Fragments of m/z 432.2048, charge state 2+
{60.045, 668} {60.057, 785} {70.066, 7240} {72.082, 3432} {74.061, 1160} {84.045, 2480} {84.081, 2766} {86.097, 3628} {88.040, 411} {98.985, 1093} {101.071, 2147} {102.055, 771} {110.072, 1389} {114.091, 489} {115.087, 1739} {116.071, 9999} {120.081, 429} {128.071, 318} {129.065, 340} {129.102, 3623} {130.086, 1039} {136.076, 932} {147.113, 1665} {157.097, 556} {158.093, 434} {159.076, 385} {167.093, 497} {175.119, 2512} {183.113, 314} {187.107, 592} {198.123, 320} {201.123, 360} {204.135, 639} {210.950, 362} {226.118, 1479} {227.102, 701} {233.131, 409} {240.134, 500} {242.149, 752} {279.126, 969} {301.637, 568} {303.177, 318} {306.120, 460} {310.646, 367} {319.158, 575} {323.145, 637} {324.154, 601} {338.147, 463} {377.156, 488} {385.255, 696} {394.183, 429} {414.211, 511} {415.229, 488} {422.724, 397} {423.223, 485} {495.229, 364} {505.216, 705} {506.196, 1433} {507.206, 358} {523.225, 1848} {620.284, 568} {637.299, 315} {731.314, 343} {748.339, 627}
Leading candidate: QGHAEPQP
Reliability: 98%
Alternative assignments: none in contention
Modifications: none; Elemental formula: C36H54N12O13; Calculated mass: 862.3933 Da; Matched intensity: 49%; Bond coverage: 5 of 7; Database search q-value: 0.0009; Taxon: Homo sapiens; Observed mass: 862.395 Da; Order taken from the database: Q1-H3
Assigned peaks: 116.07 y1 | 70.07 Imm-P | 84.05 Imm-E-18 | 101.07 a1 | 523.23 b5 | 226.12 y2-18 | 506.20 b5-17 | 110.07 Imm-H | 102.06 Imm-E | 505.22 b5-18 | 227.10 y2-17 | 323.15 b3 | 748.34 b7 | 324.15 y3-17 | 301.64 b6-18^2 | 620.28 b6 | 377.16 b4-17 | 338.15 int HAE | 306.12 b3-17 | 158.09 a2 | 394.18 b4 | 310.65 b6^2 | 495.23 a5 | 731.31 b7-17

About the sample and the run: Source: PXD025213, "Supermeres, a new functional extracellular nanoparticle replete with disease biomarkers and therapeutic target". Organism(s): Homo sapiens. The enzyme used for digestion was trypsin. Which instrument and fragmentation? Q Exactive Plus and HCD.